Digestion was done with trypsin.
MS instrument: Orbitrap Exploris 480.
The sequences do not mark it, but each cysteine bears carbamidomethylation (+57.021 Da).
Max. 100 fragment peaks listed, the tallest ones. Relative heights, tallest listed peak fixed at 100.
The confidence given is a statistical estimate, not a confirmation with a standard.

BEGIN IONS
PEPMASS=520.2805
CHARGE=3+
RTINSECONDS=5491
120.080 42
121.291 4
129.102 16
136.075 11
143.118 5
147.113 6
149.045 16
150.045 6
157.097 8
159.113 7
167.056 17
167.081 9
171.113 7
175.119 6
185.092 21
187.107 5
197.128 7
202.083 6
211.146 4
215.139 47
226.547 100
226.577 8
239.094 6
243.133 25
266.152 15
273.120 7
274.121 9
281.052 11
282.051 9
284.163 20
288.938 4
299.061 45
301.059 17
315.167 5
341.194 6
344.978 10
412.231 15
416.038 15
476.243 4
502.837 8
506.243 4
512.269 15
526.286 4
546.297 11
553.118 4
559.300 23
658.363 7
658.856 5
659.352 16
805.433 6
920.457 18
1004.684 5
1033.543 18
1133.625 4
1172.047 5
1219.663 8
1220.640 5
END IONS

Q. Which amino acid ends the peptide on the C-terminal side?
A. K = lysine.

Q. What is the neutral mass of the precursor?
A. 1557.820 Da, from (m/z − 1.00728) × 3.

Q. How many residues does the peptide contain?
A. 14 residues.

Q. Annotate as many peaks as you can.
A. [(147.11, "y1 +K"), (341.19, "y3 +GH"), (412.23, "y4 +A"), (559.30, "y5 +F"), (658.36, "y6 +V"), (805.43, "y7 +F"), (920.46, "y8 +D"), (1033.54, "y9 +L"), (1219.66, "y11 +SV"), (658.86, "y12^2+ +P"), (243.13, "b2 +LE"), (526.29, "b5 +PSV"), (129.10, "y1-H2O"), (215.14, "a2"), (512.27, "internal PSVLD"), (120.08, "immonium F")]

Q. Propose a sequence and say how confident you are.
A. LEPSVLDFVFAGHK - 0.99

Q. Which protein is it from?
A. Nicotinate-nucleotide--dimethylbenzimidazole phosphoribosyltransferase (cobT, H9UE14), residues 271 to 284.